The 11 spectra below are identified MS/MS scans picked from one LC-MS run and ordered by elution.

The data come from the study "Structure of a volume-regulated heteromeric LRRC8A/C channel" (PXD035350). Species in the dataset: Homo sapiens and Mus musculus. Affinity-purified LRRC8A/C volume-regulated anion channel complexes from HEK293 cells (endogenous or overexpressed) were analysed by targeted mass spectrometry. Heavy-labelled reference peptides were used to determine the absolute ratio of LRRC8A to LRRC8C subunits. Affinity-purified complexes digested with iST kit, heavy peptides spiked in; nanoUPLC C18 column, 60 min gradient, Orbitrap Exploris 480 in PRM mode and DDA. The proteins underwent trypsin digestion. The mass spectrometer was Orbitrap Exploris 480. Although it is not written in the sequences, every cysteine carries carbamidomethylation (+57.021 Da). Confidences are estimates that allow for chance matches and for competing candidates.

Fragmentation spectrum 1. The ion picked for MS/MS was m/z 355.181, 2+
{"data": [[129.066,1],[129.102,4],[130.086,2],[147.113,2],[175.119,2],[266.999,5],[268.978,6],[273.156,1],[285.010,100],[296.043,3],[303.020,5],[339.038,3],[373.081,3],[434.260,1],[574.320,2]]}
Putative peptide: AGM(+15.99)SSLK (highly likely)
Modified residues: oxidation on M3
Bond coverage: 3 of 6
Neutral mass: 708.347 Da
Assignments:
| m/z | ion |
|---|---|
| 129.066 | b_2 |
| 129.102 | y_1-H2O |
| 130.086 | y_1-NH3 |
| 147.113 | y_1 |
| 434.260 | y_4 |
| 574.320 | y_6-CH4SO |

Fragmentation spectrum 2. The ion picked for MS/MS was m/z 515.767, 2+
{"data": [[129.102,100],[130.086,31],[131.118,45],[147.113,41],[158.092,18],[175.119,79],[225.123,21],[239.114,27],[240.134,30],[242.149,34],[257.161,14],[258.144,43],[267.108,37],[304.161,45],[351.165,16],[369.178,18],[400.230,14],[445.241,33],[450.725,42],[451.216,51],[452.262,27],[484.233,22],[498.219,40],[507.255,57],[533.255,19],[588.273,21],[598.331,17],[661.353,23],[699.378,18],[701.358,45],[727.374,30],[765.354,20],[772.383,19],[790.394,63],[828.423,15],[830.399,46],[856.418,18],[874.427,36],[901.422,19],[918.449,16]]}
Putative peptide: RALQEEER (almost certain)
Modified residues: none
Bond coverage: 4 of 7
Protein match: Zinc finger BED domain-containing protein 3 (ZBED3, Q96IU2)
Neutral mass: 1029.519 Da
Assignments:
| m/z | ion |
|---|---|
| 158.092 | y_1-NH3 |
| 175.119 | y_1 |
| 304.161 | y_2 |
| 452.262 | b_4-NH3 |
| 507.255 | precursor-NH3++ |
| 598.331 | b_5 |
| 699.378 | a_6 |
| 727.374 | b_6 |
| 828.423 | a_7 |
| 856.418 | b_7 |
| 874.427 | y_7 |

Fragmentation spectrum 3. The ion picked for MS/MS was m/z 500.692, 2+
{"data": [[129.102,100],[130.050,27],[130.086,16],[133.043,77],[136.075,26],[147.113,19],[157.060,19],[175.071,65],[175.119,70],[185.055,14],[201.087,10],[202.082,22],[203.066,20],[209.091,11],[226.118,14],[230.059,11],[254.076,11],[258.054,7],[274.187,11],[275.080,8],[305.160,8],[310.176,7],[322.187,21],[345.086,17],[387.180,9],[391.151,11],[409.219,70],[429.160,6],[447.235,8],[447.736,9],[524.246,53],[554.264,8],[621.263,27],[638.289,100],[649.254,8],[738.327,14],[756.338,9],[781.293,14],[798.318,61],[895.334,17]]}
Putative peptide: DSCNDSFR (almost certain)
Modified residues: only the fixed ones
Bond coverage: 6 of 7
Neutral mass: 999.369 Da
Assignments:
| m/z | ion |
|---|---|
| 133.043 | imm(C(cam)) |
| 175.071 | a_2 |
| 175.119 | y_1 |
| 185.055 | b_2-H2O |
| 203.066 | b_2 |
| 275.080 | internal CN |
| 305.160 | y_2-NH3 |
| 322.187 | y_2 |
| 345.086 | b_3-H2O |
| 391.151 | y_6-NH3++ |
| 409.219 | y_3 |
| 524.246 | y_4 |
| 621.263 | y_5-NH3 |
| 638.289 | y_5 |
| 781.293 | y_6-NH3 |
| 798.318 | y_6 |

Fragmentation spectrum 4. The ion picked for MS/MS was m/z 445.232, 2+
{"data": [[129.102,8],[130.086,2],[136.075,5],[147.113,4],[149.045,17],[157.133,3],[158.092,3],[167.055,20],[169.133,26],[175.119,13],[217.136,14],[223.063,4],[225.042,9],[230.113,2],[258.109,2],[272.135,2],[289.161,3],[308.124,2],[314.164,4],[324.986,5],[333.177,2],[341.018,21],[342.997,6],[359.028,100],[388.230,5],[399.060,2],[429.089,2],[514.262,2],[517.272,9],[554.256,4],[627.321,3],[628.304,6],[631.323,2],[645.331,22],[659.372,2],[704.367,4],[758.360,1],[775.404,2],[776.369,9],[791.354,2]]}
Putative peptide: LMQEVNR (almost certain)
Modified residues: none
Bond coverage: 6 of 6
Neutral mass: 888.449 Da
Assignments:
| m/z | ion |
|---|---|
| 158.092 | y_1-NH3 |
| 175.119 | y_1 |
| 217.136 | a_2 |
| 272.135 | y_2-NH3 |
| 289.161 | y_2 |
| 314.164 | y_5-H2O++ |
| 388.230 | y_3 |
| 517.272 | y_4 |
| 627.321 | y_5-H2O |
| 628.304 | y_5-NH3 |
| 645.331 | y_5 |
| 758.360 | y_6-H2O |
| 776.369 | y_6 |

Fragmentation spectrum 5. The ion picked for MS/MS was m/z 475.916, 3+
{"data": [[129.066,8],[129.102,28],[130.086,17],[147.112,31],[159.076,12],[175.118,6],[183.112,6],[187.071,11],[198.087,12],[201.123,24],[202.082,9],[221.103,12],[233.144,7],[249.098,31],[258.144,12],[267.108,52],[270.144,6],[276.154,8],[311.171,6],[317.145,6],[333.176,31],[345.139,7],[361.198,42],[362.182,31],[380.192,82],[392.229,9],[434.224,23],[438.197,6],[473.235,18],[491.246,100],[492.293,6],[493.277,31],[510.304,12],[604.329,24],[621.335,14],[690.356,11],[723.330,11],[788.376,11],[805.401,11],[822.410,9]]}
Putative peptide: EHLLQSNIGTGEK (almost certain)
Modified residues: none
Bond coverage: 10 of 12
Neutral mass: 1424.726 Da
Assignments:
| m/z | ion |
|---|---|
| 129.102 | y_1-H2O |
| 130.086 | y_1-NH3 |
| 147.112 | y_1 |
| 159.076 | internal GT |
| 187.071 | internal GE |
| 202.082 | internal SN |
| 249.098 | b_2-H2O |
| 258.144 | y_2-H2O |
| 267.108 | b_2 |
| 276.154 | y_2 |
| 311.171 | b_5++ |
| 333.176 | y_3 |
| 345.139 | internal GTGE |
| 362.182 | b_3-H2O |
| 380.192 | b_3 |
| 434.224 | y_4 |
| 473.235 | y_5-H2O |
| 491.246 | y_5 |
| 492.293 | internal HLLQ |
| 493.277 | b_4 |
| 604.329 | y_6 |
| 621.335 | b_5 |
| 690.356 | b_6-H2O |
| 788.376 | y_8-NH3 |
| 805.401 | y_8 |
| 822.410 | b_7 |

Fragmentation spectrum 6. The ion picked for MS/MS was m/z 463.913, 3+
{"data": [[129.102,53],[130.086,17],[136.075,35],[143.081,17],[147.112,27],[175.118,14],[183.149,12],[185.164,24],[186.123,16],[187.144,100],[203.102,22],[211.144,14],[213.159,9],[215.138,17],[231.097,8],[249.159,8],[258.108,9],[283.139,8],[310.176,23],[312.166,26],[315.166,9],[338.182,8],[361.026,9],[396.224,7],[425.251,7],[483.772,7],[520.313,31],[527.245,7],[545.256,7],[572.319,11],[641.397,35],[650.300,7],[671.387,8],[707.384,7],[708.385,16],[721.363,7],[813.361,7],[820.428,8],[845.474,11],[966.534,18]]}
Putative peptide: TEGKEPDIPLYK (highly likely)
Modified residues: none
Bond coverage: 5 of 11
Neutral mass: 1388.717 Da
Assignments:
| m/z | ion |
|---|---|
| 129.102 | y_1-H2O |
| 130.086 | y_1-NH3 |
| 136.075 | imm(Y) |
| 147.112 | y_1 |
| 203.102 | a_2 |
| 231.097 | b_2 |
| 310.176 | y_2 |
| 315.166 | internal EGK |
| 520.313 | y_4 |
| 527.245 | b_5-H2O |
| 545.256 | b_5 |
| 845.474 | y_7 |

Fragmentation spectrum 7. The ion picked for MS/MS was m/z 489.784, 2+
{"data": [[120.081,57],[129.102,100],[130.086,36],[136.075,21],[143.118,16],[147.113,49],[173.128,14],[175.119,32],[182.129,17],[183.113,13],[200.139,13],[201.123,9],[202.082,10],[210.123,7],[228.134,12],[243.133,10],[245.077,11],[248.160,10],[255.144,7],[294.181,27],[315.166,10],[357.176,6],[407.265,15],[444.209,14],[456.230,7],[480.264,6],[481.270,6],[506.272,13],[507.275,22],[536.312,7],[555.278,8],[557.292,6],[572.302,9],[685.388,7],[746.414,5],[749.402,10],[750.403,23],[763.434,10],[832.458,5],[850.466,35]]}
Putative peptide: KSNLELFK (almost certain)
Modified residues: none
Bond coverage: 6 of 7
Neutral mass: 977.553 Da
Assignments:
| m/z | ion |
|---|---|
| 120.081 | imm(F) |
| 129.102 | y_1-H2O |
| 130.086 | y_1-NH3 |
| 147.113 | y_1 |
| 294.181 | y_2 |
| 315.166 | internal SNL |
| 357.176 | internal NLE |
| 407.265 | y_3 |
| 444.209 | internal SNLE |
| 481.270 | precursor-NH3++ |
| 536.312 | y_4 |
| 555.278 | b_5-NH3 |
| 572.302 | b_5 |
| 685.388 | b_6 |
| 746.414 | y_6-NH3 |
| 763.434 | y_6 |
| 832.458 | b_7 |
| 850.466 | y_7 |

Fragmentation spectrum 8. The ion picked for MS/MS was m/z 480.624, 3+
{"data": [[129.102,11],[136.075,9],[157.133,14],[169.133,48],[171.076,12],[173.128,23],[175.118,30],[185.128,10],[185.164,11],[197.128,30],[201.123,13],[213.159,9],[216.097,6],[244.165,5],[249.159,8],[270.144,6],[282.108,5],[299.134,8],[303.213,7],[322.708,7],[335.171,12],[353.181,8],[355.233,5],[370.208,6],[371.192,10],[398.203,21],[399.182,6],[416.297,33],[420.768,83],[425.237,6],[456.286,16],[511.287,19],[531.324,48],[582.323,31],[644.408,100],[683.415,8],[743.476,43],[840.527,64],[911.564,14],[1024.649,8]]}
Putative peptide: QSTVLAPVIDLKR (almost certain)
Modified residues: none
Bond coverage: 10 of 12
Neutral mass: 1438.850 Da
Assignments:
| m/z | ion |
|---|---|
| 157.133 | internal LA-CO |
| 169.133 | internal PV-CO |
| 173.128 | internal TV-CO |
| 175.118 | y_1 |
| 185.128 | internal LA |
| 185.164 | internal VL-CO |
| 197.128 | internal PV |
| 201.123 | internal TV |
| 213.159 | internal VL |
| 216.097 | b_2 |
| 299.134 | b_3-H2O |
| 303.213 | y_2 |
| 322.708 | y_5++ |
| 398.203 | b_4-H2O |
| 416.297 | y_3 |
| 420.768 | y_7++ |
| 425.237 | internal PVID |
| 456.286 | y_8++ |
| 511.287 | b_5-H2O |
| 531.324 | y_4 |
| 582.323 | b_6-H2O |
| 644.408 | y_5 |
| 743.476 | y_6 |
| 840.527 | y_7 |
| 911.564 | y_8 |
| 1024.649 | y_9 |

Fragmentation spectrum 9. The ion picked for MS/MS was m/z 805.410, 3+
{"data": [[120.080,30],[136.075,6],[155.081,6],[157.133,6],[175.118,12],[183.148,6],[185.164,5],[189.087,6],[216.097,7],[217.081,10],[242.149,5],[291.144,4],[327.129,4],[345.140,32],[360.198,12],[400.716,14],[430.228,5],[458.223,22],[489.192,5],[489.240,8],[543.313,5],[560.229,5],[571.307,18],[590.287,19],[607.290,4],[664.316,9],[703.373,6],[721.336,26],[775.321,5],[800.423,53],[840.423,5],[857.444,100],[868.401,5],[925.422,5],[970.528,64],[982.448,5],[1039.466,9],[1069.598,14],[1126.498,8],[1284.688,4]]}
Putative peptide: SEQLLSTQGDASQVIGPLTEGQR (almost certain)
Modified residues: none
Bond coverage: 14 of 22
Protein match: Conserved oligomeric Golgi complex subunit 5 (COG5, Q9UP83)
Neutral mass: 2413.208 Da
Assignments:
| m/z | ion |
|---|---|
| 155.081 | internal GP |
| 175.118 | y_1 |
| 189.087 | a_2 |
| 216.097 | internal SQ |
| 217.081 | b_2 |
| 242.149 | internal QL |
| 327.129 | b_3-H2O |
| 345.140 | b_3 |
| 360.198 | y_3 |
| 400.716 | y_7++ |
| 430.228 | a_4 |
| 458.223 | b_4 |
| 489.240 | y_4 |
| 543.313 | a_5 |
| 571.307 | b_5 |
| 590.287 | y_5 |
| 703.373 | y_6 |
| 800.423 | y_7 |
| 840.423 | y_8-NH3 |
| 857.444 | y_8 |
| 970.528 | y_9 |
| 1069.598 | y_10 |
| 1284.688 | y_12 |

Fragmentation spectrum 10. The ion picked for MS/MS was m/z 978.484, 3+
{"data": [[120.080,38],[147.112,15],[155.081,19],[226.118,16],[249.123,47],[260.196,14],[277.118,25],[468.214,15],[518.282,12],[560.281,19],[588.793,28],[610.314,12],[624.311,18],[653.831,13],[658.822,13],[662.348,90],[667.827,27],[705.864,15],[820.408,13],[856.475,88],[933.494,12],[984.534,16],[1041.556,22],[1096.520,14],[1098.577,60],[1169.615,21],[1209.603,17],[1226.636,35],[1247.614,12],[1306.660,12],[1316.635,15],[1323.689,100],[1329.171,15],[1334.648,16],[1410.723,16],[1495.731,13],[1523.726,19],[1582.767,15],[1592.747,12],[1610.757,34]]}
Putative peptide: FEPPREPGWLGEGASPGAGGGAPLQEELK (almost certain)
Modified residues: none
Bond coverage: 14 of 28
Protein match: Microtubule cross-linking factor 1 (MTCL1, Q9Y4B5)
Neutral mass: 2932.430 Da
Assignments:
| m/z | ion |
|---|---|
| 120.080 | imm(F) |
| 147.112 | y_1 |
| 155.081 | internal PG |
| 226.118 | internal PGA |
| 249.123 | a_2 |
| 260.196 | y_2 |
| 277.118 | b_2 |
| 518.282 | y_4 |
| 653.831 | y_14-NH3++ |
| 662.348 | y_14++ |
| 705.864 | y_15++ |
| 856.475 | y_7 |
| 984.534 | y_9 |
| 1041.556 | y_10 |
| 1096.520 | b_9 |
| 1098.577 | y_11 |
| 1169.615 | y_12 |
| 1209.603 | b_10 |
| 1226.636 | y_13 |
| 1306.660 | y_14-NH3 |
| 1323.689 | y_14 |
| 1329.171 | y_27++ |
| 1410.723 | y_15 |
| 1495.731 | a_14 |
| 1523.726 | b_14 |
| 1582.767 | a_15 |
| 1592.747 | b_15-H2O |
| 1610.757 | b_15 |

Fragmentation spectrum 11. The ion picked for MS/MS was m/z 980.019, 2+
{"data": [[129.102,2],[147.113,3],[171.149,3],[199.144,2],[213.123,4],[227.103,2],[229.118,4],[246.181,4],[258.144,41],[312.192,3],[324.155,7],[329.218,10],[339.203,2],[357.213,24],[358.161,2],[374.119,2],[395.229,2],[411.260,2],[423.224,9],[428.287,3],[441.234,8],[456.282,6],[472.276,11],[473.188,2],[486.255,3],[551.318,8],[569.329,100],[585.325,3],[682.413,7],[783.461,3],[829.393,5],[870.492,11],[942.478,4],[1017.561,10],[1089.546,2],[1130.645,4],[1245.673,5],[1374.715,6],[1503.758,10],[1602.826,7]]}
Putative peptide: SGLVVEEDLFSTLPPEVK (almost certain)
Modified residues: none
Bond coverage: 14 of 17
Protein match: Volume-regulated anion channel subunit LRRC8A (Lrrc8a, Q80WG5)
Neutral mass: 1958.023 Da
Assignments:
| m/z | ion |
|---|---|
| 129.102 | y_1-H2O |
| 147.113 | y_1 |
| 171.149 | internal VV-CO |
| 199.144 | internal VV |
| 227.103 | internal PE |
| 229.118 | internal VE |
| 246.181 | y_2 |
| 258.144 | b_3 |
| 312.192 | internal TLP |
| 324.155 | internal PPE |
| 329.218 | a_4 |
| 339.203 | b_4-H2O |
| 357.213 | b_4 |
| 358.161 | internal VEE |
| 374.119 | internal EED |
| 423.224 | internal PPEV |
| 428.287 | a_5 |
| 456.282 | b_5 |
| 472.276 | y_4 |
| 473.188 | internal VEED |
| 551.318 | y_5-H2O |
| 569.329 | y_5 |
| 585.325 | b_6 |
| 682.413 | y_6 |
| 783.461 | y_7 |
| 829.393 | b_8 |
| 870.492 | y_8 |
| 942.478 | b_9 |
| 1017.561 | y_9 |
| 1089.546 | b_10 |
| 1130.645 | y_10 |
| 1245.673 | y_11 |
| 1374.715 | y_12 |
| 1503.758 | y_13 |
| 1602.826 | y_14 |